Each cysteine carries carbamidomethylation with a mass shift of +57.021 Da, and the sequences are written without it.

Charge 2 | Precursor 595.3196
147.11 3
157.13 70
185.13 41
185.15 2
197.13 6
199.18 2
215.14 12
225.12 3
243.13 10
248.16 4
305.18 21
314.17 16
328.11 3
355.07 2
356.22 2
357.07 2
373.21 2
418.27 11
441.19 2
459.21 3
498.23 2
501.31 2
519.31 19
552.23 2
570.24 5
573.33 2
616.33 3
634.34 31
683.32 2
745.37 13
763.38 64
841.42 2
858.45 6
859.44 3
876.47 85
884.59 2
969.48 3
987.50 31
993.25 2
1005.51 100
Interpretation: ALELEDTLGTK [high, 99%]
Modified residues: none
Elemental formula: C51H88N12O20
Calculated mass: 1188.6238 Da
Backbone bonds with an ion: 9 of 10
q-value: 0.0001
Protein's organism: Staphylococcus aureus
Observed mass: 1188.625 Da
Residues the ladder does not order: A1-L2
Matched peaks:
- y1, 147.11
- y2, 248.16
- y3, 305.18
- y4, 418.27
- y5, 519.31
- y6, 634.34
- y7, 763.38
- y8, 876.47
- y9, 1005.51
- b2, 185.13
- b3, 314.17
- y5-H2O, 501.31
- y6-H2O, 616.33
- y7-H2O, 745.37
- y8-H2O, 858.45
- y8-NH3, 859.44
- y9-H2O, 987.50
- a2, 157.13
- int. TL-H2O, 197.13
- int. TL, 215.14
- int. LE-H2O, 225.12
- int. LE, 243.13
- int. TLGT, 373.21
- int. LEDT, 459.21

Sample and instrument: The sample was prepared from Staphylococcus aureus. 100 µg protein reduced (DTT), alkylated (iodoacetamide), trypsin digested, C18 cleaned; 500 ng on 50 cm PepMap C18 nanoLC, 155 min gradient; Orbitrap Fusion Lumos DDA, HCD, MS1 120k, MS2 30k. Digestion: trypsin. Data were collected on Orbitrap Fusion Lumos.